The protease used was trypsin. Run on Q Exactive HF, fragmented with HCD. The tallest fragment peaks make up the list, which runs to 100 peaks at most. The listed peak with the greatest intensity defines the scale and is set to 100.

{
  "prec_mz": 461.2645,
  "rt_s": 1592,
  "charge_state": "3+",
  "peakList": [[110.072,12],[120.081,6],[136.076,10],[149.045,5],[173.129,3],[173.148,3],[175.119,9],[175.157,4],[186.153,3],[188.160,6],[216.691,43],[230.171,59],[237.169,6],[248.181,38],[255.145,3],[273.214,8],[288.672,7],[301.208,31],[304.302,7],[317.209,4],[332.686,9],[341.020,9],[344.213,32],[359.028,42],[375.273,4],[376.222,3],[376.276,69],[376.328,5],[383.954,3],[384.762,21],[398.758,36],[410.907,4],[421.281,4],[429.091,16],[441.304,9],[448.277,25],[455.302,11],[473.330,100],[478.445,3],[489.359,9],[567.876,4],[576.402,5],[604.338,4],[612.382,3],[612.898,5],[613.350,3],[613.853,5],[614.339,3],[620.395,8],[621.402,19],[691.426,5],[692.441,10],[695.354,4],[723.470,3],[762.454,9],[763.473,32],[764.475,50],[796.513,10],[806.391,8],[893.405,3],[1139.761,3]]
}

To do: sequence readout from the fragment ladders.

For the precursor at m/z 461.2645 in charge state 3+, the neutral mass is 1380.772 Da.

y ions, from the C-terminus, starting at water plus a proton (19.018):
y1 376.276: +357.258 = K(+229.16)
y2 489.359: +113.083 = L/I
y3 576.402: +87.043 = S
y4 691.426: +115.024 = D
Subtract the last y ion from the whole peptide (MH+): 690.35 = an open gap

b-ion ladder, read starting at the N-terminus, from a single proton (1.007):
b1 344.213: +343.206 = N with the terminal +229.16
b3 604.338: +260.125 = a gap that may be L/I + M(+15.99), or P + Y (this step gives no order)
b5 806.391: +202.053 = a gap that may be D + S (this step gives no order)
b6 893.405: +87.014 = S
From the last b ion to the whole peptide (MH+, less water): 470.36 = an open gap

Given the precursor mass, the b ion at 604.338 and the y ion at 691.426 break bonds that are 87.02 apart: S

Partial sequence: [TMT6plex]-N[gap 260.125]SDSLK[TMT6plex]. Each L may be isoleucine.

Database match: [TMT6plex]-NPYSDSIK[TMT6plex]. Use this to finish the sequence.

PY weighs 260.116, for the gap of 260.125.
The whole peptide comes to 1380.765 Da, against 1380.772 measured.

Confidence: confident
Peak annotations:
y1	376.276
intact tag	230.171
b1	344.213
immonium Y	136.076
y2	489.359
b5	806.391
y4	691.426
y3	576.402
b3	604.338
b6	893.405